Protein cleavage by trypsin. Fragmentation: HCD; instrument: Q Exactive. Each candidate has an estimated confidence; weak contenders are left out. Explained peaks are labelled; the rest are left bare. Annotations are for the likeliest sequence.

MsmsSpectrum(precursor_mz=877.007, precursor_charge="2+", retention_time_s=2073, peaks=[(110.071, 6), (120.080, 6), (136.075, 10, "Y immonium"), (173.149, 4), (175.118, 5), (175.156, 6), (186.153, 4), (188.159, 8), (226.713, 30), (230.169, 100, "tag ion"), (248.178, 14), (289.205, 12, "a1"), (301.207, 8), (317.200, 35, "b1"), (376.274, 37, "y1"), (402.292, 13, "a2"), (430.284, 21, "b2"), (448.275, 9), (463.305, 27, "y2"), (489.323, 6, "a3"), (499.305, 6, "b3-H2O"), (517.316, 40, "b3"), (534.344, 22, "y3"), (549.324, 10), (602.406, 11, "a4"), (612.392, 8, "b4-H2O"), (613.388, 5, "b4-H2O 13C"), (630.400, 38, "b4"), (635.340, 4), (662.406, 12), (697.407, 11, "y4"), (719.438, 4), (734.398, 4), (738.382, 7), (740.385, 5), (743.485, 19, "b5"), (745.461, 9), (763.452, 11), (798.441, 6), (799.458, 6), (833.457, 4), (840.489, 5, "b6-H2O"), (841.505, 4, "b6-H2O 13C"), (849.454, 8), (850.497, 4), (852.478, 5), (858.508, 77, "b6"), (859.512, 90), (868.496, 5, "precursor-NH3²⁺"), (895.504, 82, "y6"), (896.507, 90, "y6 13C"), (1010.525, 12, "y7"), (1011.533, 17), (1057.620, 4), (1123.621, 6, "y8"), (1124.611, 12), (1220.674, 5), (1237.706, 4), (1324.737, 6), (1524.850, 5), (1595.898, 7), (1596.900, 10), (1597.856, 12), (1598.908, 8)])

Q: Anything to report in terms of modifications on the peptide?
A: Yes, as follows: a TMT 6/10/11-plex tag on the N-terminus and a TMT 6/10/11-plex tag on K12.

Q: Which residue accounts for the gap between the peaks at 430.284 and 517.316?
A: The match is serine (S): gap 87.032, residue mass 87.032.

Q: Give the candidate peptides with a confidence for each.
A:
* [+229.1629]-SLSLLDPTYASK[+229.1629] (prob. 99%)

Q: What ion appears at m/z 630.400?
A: Peak at m/z 630.400, assigned b4: the first 4 residues (SLSL), charge 1+.

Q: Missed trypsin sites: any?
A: There are none.

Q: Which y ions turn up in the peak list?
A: y1, y2, y3, y4, y6, y7 and y8.